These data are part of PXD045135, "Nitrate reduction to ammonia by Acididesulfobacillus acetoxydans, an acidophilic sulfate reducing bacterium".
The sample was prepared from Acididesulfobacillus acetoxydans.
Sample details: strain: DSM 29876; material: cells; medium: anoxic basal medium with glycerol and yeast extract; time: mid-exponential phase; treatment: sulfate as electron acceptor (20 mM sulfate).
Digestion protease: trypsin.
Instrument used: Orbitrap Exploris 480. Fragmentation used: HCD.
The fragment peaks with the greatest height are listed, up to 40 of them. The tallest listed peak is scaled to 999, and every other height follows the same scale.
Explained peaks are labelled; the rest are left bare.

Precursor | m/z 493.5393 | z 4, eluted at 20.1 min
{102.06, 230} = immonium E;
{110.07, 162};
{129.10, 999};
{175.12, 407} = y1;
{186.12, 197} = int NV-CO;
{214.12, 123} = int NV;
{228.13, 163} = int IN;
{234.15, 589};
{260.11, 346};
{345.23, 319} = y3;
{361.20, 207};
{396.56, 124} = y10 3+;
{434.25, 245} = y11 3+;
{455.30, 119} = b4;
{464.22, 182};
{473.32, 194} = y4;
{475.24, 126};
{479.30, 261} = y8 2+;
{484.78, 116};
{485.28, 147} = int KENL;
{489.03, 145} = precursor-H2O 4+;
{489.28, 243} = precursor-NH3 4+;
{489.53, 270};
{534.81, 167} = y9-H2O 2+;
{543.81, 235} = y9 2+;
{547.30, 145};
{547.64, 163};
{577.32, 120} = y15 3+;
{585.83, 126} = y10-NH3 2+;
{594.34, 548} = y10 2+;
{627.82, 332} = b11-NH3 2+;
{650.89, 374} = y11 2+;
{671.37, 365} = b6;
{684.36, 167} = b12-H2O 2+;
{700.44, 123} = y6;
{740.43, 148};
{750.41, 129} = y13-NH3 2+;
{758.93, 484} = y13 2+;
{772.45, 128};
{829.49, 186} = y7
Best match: KINVSELTEKENLKLGR
Confidence: firm
Alternative assignments: none in contention
Calculated monoisotopic mass: 1970.1160 Da
Explained intensity: 64%
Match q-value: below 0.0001
Protein match: DGC (DEACI_1462, A0A8S0WYJ3)
Protein positions: 83-99
Residues the ladder does not order: K1-I2, N3-V4, S5-E6, N12-L13, L15-G16